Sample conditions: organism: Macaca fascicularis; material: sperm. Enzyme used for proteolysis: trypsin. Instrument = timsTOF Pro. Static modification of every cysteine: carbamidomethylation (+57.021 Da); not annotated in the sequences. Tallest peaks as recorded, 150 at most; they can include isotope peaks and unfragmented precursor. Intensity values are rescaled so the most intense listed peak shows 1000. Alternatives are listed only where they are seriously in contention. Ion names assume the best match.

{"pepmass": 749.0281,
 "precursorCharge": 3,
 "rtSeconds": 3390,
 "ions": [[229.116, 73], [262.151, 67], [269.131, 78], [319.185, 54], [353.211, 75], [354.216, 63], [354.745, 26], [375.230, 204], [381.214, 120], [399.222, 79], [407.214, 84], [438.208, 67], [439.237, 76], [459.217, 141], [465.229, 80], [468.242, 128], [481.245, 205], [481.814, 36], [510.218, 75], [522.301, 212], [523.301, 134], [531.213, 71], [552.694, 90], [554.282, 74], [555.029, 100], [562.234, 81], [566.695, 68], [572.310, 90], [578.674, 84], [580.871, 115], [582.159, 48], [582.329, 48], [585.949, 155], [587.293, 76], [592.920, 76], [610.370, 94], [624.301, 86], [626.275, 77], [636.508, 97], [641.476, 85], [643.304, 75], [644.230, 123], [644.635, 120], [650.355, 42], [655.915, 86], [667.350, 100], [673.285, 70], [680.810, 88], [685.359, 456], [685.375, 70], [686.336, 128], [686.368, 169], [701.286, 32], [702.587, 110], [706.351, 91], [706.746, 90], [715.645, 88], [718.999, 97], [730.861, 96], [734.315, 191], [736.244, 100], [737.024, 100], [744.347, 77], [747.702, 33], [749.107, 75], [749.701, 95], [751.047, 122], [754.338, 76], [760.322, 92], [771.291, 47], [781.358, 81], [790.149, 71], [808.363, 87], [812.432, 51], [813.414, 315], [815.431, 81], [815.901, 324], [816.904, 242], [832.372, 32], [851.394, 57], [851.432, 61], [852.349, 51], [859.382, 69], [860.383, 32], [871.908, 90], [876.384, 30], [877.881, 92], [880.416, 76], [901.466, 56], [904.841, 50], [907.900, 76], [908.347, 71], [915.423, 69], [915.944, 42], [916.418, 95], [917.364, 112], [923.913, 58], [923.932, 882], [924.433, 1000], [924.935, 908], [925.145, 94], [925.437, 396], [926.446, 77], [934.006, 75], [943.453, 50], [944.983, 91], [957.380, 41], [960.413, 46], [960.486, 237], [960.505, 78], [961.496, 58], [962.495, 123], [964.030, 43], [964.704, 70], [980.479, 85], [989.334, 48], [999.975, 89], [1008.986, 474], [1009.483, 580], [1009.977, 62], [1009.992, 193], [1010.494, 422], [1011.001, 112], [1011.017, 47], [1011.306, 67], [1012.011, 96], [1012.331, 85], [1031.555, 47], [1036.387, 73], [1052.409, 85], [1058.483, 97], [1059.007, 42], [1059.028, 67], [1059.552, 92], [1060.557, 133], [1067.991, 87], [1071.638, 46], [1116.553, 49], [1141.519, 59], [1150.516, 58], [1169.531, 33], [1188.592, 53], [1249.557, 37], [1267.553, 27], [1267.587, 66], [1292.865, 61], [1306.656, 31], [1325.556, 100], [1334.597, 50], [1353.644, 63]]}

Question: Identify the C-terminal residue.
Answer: It is arginine (R).

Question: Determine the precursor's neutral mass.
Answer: That works out to 2244.062 Da: (m/z − 1.00728) × 3.

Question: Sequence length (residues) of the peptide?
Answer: 19 residues.

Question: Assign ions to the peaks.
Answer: b2 (229.12), y2 (262.15), y3 (375.23), b4-H2O (381.21), b4 (399.22), y6(2+) (407.21), b5-H2O (468.24), y4 (522.30), y4 M+1 (523.30), b12(2+) (643.30), y5-H2O (667.35), y5 (685.36), y5 M+1 (686.37), y6 (813.41), y13(2+) (815.90), y14-NH3(2+) (871.91), y14(2+) (880.42), y15-NH3(2+) (915.42), y15(2+) (923.93), y15(2+) M+1 (924.43), y15(2+) M+2 (924.94), y15(2+) M+3 (925.44), y7-NH3 (943.45), y7 (960.49), y7 M+1 (961.50), y16(2+) (980.48), y17-H2O(2+) (999.98), y17(2+) (1008.99), y17(2+) M+1 (1009.48), y17(2+) M+2 (1009.98), y17(2+) M+2 (1009.99), y17(2+) M+3 (1010.49), y8 (1059.55), y9 (1188.59), b12-H2O (1267.59)

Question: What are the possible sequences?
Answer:
1. EVGISEGNRDEVFQYFISR	very high

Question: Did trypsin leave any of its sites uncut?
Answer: Yes, 1; the enzyme did not cut after R9.